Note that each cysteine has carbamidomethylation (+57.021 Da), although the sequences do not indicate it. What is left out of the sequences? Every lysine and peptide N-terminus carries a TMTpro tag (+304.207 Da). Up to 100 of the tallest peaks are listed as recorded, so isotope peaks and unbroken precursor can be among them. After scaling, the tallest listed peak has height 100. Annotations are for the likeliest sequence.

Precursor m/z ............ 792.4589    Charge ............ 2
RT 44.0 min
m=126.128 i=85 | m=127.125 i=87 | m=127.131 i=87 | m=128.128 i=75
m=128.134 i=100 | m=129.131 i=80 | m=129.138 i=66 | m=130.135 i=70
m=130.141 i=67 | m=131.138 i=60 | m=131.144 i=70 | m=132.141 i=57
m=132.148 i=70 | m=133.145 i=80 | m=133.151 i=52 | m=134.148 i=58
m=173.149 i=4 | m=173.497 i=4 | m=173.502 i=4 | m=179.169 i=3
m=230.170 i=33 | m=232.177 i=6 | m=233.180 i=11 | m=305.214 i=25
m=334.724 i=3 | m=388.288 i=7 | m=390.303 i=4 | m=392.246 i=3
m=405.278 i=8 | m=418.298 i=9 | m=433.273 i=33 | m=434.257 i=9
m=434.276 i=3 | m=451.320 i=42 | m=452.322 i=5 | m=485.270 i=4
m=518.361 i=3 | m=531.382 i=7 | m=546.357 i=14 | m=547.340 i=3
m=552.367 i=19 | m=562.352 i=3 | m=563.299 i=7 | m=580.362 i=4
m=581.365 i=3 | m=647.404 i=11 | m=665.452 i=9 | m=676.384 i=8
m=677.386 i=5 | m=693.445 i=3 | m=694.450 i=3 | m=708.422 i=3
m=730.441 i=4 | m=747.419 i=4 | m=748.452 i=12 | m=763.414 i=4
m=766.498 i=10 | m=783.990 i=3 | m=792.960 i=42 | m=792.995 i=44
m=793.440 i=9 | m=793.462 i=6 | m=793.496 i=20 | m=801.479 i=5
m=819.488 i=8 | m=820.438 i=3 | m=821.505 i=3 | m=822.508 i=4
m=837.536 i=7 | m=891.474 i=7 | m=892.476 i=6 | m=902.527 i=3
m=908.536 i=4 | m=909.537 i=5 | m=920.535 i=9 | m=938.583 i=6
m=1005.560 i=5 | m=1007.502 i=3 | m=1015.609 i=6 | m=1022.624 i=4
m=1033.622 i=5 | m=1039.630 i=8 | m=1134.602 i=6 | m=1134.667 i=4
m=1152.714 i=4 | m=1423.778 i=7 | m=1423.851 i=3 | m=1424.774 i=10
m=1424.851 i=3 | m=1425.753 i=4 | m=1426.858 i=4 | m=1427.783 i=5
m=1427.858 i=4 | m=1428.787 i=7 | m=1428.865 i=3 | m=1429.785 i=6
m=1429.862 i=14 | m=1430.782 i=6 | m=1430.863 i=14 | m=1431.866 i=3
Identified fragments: 451.32 y_1+ | 580.36 y_2+ | 693.45 y_3+ | 821.51 y_5+ | 908.54 y_6+ | 434.26 b_1+ | 563.30 b_2+ | 676.38 b_3+ | 763.41 b_4+ | 820.44 b_5+ | 891.47 b_6+ | 562.35 y_2-H2O+ | 305.21 whole tag | 126.13 tag reporter | 127.13 tag reporter | 127.13 tag reporter | 128.13 tag reporter | 128.13 tag reporter | 129.13 tag reporter | 129.14 tag reporter | 130.14 tag reporter | 130.14 tag reporter | 131.14 tag reporter | 131.14 tag reporter | 132.14 tag reporter | 132.15 tag reporter | 133.15 tag reporter | 133.15 tag reporter | 134.15 tag reporter | 452.32 y_1+ isotope | 581.37 y_2+ isotope | 677.39 b_3+ isotope | 892.48 b_6+ isotope | 909.54 y_6+ isotope
Peptide: EELSGALEK 0.99
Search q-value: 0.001
Source protein: TATA element modulatory factor 1 (Tmf1, A0A0G2JZ48)
Organism: Rattus norvegicus
Measured neutral mass: 1582.903 Da
Stretches of unproven order: none

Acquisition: Species of origin: Rattus norvegicus. Sample details: material: whole brain. The proteins had been digested by trypsin. Fragmentation by HCD; spectra measured on Orbitrap Fusion.